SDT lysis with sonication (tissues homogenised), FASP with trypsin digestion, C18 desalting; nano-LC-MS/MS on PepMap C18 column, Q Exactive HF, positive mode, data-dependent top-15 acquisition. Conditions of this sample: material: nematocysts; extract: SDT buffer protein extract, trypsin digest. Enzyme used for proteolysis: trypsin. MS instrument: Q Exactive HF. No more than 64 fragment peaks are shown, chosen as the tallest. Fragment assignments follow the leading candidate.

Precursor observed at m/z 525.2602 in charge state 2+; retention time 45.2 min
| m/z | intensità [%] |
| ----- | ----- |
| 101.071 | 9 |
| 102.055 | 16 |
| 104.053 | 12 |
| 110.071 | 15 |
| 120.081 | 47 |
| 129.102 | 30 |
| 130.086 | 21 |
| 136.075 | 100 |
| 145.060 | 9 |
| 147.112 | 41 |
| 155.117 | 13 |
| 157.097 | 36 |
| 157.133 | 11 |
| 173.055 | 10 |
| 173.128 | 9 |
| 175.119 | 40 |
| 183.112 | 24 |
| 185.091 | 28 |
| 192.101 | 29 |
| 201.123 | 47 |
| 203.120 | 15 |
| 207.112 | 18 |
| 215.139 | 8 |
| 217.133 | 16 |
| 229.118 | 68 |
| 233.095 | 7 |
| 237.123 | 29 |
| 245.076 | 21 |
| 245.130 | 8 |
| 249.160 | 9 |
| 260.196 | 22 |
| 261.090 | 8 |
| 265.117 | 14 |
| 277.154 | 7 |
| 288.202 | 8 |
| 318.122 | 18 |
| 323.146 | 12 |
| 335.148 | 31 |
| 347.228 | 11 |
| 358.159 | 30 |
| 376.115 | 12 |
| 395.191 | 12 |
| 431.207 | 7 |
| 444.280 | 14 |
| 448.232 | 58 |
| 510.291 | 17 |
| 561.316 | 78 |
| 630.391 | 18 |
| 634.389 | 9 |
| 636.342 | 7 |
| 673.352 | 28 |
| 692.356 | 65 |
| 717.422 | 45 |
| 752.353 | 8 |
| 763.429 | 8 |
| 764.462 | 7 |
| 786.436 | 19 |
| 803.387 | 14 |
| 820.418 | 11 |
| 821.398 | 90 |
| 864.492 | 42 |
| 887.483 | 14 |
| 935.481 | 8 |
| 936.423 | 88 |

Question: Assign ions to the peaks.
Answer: 102.055: E immonium | 104.053: M immonium | 175.119: y1+ | 201.123: a2+ | 229.118: b2+ | 233.095: int EM-CO | 245.076: int DE | 245.130: int ML | 261.090: int EM | 318.122: y2-NH3+ | 335.148: y2+ | 358.159: b3+ | 376.115: int DEM | 431.207: y3-NH3+ | 448.232: y3+ | 561.316: y4+ | 692.356: y5+ | 803.387: y6-H2O+ | 821.398: y6+ | 936.423: y7+

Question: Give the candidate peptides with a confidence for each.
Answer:
- LDEMLLC[Carbamidomethyl]R - near certain

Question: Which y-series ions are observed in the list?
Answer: y1, y2, y3, y4, y5, y6 and y7.

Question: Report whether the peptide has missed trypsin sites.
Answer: None present.

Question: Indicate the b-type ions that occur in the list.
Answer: b2 and b3.

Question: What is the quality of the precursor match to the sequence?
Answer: The error is +1.2 ppm relative to the theoretical m/z of 525.2595.